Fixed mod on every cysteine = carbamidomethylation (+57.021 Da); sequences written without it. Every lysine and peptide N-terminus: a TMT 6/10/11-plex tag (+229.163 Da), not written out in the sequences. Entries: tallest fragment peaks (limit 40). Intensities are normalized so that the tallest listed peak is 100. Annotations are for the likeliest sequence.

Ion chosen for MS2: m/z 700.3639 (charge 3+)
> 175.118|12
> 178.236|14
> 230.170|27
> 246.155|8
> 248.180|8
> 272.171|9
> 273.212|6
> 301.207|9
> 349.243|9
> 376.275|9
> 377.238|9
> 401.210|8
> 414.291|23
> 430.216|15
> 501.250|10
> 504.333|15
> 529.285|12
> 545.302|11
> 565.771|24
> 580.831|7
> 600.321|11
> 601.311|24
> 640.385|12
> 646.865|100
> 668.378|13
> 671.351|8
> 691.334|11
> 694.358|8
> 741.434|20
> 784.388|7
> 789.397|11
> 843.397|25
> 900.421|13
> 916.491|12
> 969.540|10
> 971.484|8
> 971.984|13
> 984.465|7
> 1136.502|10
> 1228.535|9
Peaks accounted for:
175.118	y1 +R
272.171	y2 +P
401.210	y6++
501.250	y8++ +AE
565.771	y9++ +E
843.397	y14++
301.207	b1 +A
414.291	b2 +L
640.385	b4 +PE
741.434	b5 +T
969.540	b7 +ID
784.388	y6-NH3
984.465	y8-NH3
1228.535	y10-NH3
273.212	a1
694.358	p-H2O+++
230.170	tag ion
Proposed peptide: ALPETIDEAENMQRPR, secure
Elemental formula: C85[13C]4H148N25[15N]O30S | Theoretical neutral mass: 2098.0680 Da | Matched intensity: 39% | Cleavages seen: 9 of 15 | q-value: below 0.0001 | Source protein: Major facilitator superfamily (MFS) profile domain-containing protein (SLC22A2, A0ABI7ZJU0) | Protein positions: 520-535 | Protein's organism: Felis catus | Neutral mass: 2098.070 Da | Order taken from the database: P3-E4, I6-D7, A9-E10, N11-R14

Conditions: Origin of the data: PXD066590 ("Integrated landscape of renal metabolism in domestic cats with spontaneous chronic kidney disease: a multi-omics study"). Sample from Felis catus. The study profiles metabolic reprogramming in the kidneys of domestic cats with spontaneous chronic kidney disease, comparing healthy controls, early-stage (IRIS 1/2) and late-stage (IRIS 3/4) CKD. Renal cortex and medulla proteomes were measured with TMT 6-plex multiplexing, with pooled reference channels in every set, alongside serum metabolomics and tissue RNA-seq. Sample conditions: material: kidney cortex. The protease here was trypsin. The data come from Orbitrap Fusion Lumos.